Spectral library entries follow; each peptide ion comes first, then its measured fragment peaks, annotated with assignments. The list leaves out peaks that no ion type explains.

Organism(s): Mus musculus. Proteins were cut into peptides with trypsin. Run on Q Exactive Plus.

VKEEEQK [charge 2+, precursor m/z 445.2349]
peak 790.392 / 96 = y6
peak 662.299 / 327 = y5
peak 644.289 / 87 = y5-H2O
peak 533.256 / 79 = y4
peak 395.700 / 77 = y6^2+
peak 386.204 / 55 = y3-H2O
peak 357.217 / 28 = b3
peak 275.171 / 54 = y2
peak 258.145 / 86 = y2-NH3
peak 228.171 / 58 = b2
peak 147.113 / 157 = y1
peak 130.086 / 54 = y1-NH3
peak 129.103 / 1000 = y1-H2O
peak 84.081 / 200 = imm. K-NH3
peak 72.082 / 315 = imm. V
Match confidence: near certain, 99%

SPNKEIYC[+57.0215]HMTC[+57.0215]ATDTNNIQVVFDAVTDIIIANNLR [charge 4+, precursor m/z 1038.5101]
peak 1673.926 / 52 = y15
peak 1574.851 / 292 = y14
peak 1455.654 / 53 = b25^2+
peak 1427.789 / 188 = y13
peak 1312.747 / 118 = y12
peak 1241.735 / 267 = y11
peak 1239.532 / 68 = b21^2+
peak 1190.004 / 129 = b20^2+
peak 1142.653 / 783 = y10
peak 1125.975 / 56 = b19^2+
peak 1069.437 / 187 = b18^2+
peak 1041.610 / 430 = y9
peak 1012.406 / 46 = b17^2+
peak 955.391 / 46 = b16^2+
peak 926.579 / 313 = y8
peak 813.493 / 884 = y7
peak 700.409 / 1000 = y6
peak 669.356 / 49 = b6
peak 587.326 / 912 = y5
peak 516.290 / 600 = y4
peak 433.208 / 78 = int(VFDA)
peak 402.245 / 119 = y3
peak 362.170 / 150 = int(VFD)
peak 334.140 / 126 = int(FDA)
peak 327.201 / 41 = int(QVV)
peak 288.202 / 75 = y2
peak 286.140 / 40 = int(DAV)
Match confidence: near certain, 99%

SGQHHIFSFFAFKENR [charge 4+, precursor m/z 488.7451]
peak 1145.569 / 150 = y9
peak 1058.540 / 125 = y8
peak 1041.491 / 137 = b9
peak 1023.477 / 127 = b9-H2O
peak 911.474 / 544 = y7
peak 876.412 / 126 = b8-H2O
peak 764.406 / 857 = y6
peak 693.367 / 1000 = y5
peak 660.322 / 226 = b6
peak 646.826 / 181 = y10^2+
peak 573.290 / 280 = y9^2+
peak 547.232 / 527 = b5
peak 546.300 / 918 = y4
peak 521.248 / 185 = b9^2+
peak 519.241 / 299 = a5
peak 512.243 / 185 = b9-H2O^2+
peak 456.241 / 195 = y7^2+
peak 447.714 / 162 = b8^2+
peak 438.709 / 143 = b8-H2O^2+
peak 418.205 / 947 = y3
peak 410.181 / 145 = b4
peak 382.707 / 124 = y6^2+
peak 382.177 / 241 = int(FSF)
peak 364.165 / 127 = int(FSF-H2O)
peak 289.162 / 678 = y2
peak 275.126 / 157 = int(HH)
peak 274.121 / 127 = b5^2+
peak 272.134 / 121 = y2-NH3
peak 261.158 / 134 = int(IF)
peak 255.112 / 140 = b3-H2O
peak 235.107 / 222 = int(FS)
peak 233.165 / 222 = int(IF-CO)
peak 207.113 / 447 = int(FS-CO)
peak 175.119 / 593 = y1
peak 145.061 / 133 = b2
Match confidence: near certain, 99%